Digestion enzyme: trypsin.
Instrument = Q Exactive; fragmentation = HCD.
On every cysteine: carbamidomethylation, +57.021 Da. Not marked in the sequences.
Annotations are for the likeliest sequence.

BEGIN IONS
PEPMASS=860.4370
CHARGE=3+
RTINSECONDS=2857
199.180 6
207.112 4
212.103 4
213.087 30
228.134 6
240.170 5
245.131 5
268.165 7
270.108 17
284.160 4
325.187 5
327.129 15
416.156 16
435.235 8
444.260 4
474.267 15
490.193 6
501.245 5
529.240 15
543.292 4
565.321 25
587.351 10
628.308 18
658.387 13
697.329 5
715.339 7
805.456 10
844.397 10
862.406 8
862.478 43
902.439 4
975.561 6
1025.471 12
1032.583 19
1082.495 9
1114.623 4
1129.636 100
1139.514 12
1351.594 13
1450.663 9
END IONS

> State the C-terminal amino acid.
R, arginine.

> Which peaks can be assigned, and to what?
1129.636 y11, 862.478 y8, 213.087 int(PD), 565.321 y11++, 1032.583 y10, 628.308 b5, 270.108 int(GPD), 416.156 b3, 474.267 y4, 529.240 b4, 327.129 int(GGPD), 1351.594 b12, 658.387 y6, 1139.514 b10, 1025.471 b8, 805.456 y7, 587.351 y5, 844.397 b7-H2O, 1082.495 b9, 1450.663 b13, 862.406 b7, 268.165 int(PGI), 715.339 b6, 975.561 y9, 228.134 int(GIG), 325.187 int(PGIG), 697.329 b6-H2O, 501.245 a4, 543.292 int(PGIGFA), 212.103 int(GGP)

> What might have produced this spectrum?
1. YDHLVSFYGGPDVPGIGFAIGLER [very strong, 99%]

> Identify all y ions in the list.
y4, y5, y6, y7, y8, y9, y10 and y11.